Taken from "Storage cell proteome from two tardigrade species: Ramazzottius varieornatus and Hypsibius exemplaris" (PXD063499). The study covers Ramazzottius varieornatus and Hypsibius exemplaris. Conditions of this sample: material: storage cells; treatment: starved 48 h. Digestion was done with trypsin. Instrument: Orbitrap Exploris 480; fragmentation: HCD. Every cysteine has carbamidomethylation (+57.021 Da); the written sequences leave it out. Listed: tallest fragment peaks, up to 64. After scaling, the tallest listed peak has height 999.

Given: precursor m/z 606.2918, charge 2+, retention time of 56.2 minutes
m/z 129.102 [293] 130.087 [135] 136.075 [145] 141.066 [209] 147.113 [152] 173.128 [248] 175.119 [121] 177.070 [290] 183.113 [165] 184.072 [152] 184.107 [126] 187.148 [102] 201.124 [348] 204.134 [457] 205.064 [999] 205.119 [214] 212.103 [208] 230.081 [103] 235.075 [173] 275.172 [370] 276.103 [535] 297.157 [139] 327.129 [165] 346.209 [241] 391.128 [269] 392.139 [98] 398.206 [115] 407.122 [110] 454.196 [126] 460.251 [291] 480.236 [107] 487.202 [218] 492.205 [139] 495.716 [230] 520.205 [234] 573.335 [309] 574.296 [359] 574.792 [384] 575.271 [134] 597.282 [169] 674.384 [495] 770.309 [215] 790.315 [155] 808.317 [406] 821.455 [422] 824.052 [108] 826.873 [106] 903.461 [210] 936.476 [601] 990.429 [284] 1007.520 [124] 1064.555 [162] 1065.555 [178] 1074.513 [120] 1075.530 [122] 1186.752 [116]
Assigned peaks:
mz,ion
129.102,y1-H2O
130.087,y1-NH3
141.066,b2-CH4SO
147.113,y1
177.070,a2
204.134,y2
205.064,b2
212.103,b3-CH4SO
275.172,y3
276.103,b3
327.129,b4-CH4SO
346.209,y4
391.128,b4
460.251,y5
573.335,y6
574.296,precursor-CH4SO 2+
574.792,precursor-CH4SO 2+ iso1
597.282,precursor-H2O 2+
674.384,y7
821.455,y8
936.476,y9
990.429,b10-H2O
1007.520,y10
Top candidate: M(ox)GADFTLNAAGK
Confidence: 0.99
Modifications: oxidation on M1
Molecular formula: C51H82N14O18S
Explained intensity: 59%
Bonds covered: 10 of 11
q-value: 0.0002
Protein: Sorbitol dehydrogenase (RvY_05237-1, A0A1D1UUZ4)
Taxon: Ramazzottius varieornatus